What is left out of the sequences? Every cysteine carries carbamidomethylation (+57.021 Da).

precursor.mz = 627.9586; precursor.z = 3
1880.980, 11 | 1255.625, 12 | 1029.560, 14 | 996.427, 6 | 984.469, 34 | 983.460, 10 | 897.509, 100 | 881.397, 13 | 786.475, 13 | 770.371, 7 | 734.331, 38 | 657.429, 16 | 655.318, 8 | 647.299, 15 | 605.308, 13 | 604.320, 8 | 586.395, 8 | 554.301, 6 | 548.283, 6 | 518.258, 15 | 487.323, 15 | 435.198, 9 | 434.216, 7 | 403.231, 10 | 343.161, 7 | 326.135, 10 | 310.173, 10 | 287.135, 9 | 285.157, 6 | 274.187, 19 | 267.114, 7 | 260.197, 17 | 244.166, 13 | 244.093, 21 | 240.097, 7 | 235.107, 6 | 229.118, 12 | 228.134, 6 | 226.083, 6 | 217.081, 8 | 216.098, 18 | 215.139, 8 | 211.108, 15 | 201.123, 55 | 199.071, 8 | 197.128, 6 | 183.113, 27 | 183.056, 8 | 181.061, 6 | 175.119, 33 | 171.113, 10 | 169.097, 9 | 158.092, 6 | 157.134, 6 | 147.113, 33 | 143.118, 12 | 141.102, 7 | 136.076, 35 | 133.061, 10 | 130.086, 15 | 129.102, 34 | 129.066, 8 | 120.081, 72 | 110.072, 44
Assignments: 120.081 -> immonium F | 110.072 -> immonium H | 734.331 -> y_6 | 136.076 -> immonium Y | 175.119 -> y_1 | 274.187 -> y_2 | 216.098 -> b_2 | 647.299 -> y_5 | 518.258 -> y_4 | 881.397 -> y_7 | 605.308 -> b_6-NH3 | 983.460 -> b_9-H2O | 403.231 -> y_3 | 435.198 -> b_4-NH3 | 199.071 -> b_2-NH3 | 604.320 -> b_6-H2O | 434.216 -> b_4-H2O | 996.427 -> y_8 | 548.283 -> b_5-NH3 | 158.092 -> y_1-NH3
Sequences that fit: {"QSVHIGYTDFSEDEVR": "99%"}
Elemental formula: C81H120N22O30
Theoretical neutral mass: 1880.8541 Da
Precursor error: -0.1 ppm
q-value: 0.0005
Observed mass: 1880.854 Da

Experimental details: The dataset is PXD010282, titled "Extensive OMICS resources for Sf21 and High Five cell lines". Species listed for the study: Spodoptera frugiperda and Trichoplusia ni. Recorded for this sample: strain: Sf21; material: cells; extract: tryptic peptides, high pH reversed-phase prefractionated; method: MaxQuant Andromeda peak list, HCD FTMS. Cleavage enzyme: trypsin. Note that fragments of known charge are reported as if singly charged.